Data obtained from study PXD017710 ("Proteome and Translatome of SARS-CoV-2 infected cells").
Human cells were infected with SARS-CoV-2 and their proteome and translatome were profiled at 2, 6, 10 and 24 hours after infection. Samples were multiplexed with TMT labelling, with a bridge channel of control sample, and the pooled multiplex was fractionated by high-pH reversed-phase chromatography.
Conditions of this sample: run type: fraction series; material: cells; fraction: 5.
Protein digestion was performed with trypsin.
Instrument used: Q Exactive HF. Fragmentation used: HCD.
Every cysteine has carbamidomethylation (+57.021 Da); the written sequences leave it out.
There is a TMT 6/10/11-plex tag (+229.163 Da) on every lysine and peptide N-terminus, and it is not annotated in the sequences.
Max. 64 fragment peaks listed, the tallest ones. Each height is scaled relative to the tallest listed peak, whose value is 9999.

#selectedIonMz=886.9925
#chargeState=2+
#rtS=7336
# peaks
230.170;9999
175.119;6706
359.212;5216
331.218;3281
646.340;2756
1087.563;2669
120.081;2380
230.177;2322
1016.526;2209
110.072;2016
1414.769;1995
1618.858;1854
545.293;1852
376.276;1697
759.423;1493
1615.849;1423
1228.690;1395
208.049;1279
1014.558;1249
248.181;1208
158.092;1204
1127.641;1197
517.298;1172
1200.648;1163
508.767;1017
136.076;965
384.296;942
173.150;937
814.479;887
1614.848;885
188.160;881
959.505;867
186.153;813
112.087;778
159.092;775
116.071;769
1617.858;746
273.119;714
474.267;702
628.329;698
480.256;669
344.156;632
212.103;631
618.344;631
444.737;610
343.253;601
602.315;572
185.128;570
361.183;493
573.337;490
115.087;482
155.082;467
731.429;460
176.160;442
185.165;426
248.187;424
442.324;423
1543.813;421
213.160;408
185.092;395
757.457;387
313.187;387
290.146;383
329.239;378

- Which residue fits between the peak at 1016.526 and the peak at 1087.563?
  The gap equals 71.037 and corresponds to alanine (A), which has a residue mass of 71.037.

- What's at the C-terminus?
  It is arginine (R).

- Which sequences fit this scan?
  EWTLEAGALVLADR (almost certain)

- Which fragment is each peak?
  y1 +R = 175.119 | y2 +D = 290.146 | y3 +A = 361.183 | y4 +L = 474.267 | y5 +V = 573.337 | y7 +AL = 757.457 | y8 +G = 814.479 | y10 +EA = 1014.558 | y11 +L = 1127.641 | y12 +T = 1228.690 | y13 +W = 1414.769 | b1 +E = 359.212 | b2 +W = 545.293 | b3 +T = 646.340 | b4 +L = 759.423 | b6 +EA = 959.505 | b7 +G = 1016.526 | b8 +A = 1087.563 | b9 +L = 1200.648 | y1-NH3 = 158.092 | y2-NH3 = 273.119 | y3-NH3 = 344.156 | b3-H2O = 628.329 | a1 = 331.218 | a2 = 517.298 | a3 = 618.344 | a4 = 731.429 | internal AL = 185.128 | internal LV-CO = 185.165 | internal LV = 213.160 | internal AGAL = 313.187 | Imm-R-NH3 = 112.087 | Imm-W = 159.092 | cleaved tag = 230.170

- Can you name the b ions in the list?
  b1, b2, b3, b4, b6, b7, b8 and b9.

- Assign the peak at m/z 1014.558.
  The m/z 1014.558 peak is y10, meaning the last 10 residues (EAGALVLADR), charge 1+.

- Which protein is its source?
  DNA replication licensing factor MCM2 (MCM2, P49736), residues 568 to 581.

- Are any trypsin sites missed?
  The peptide contains none.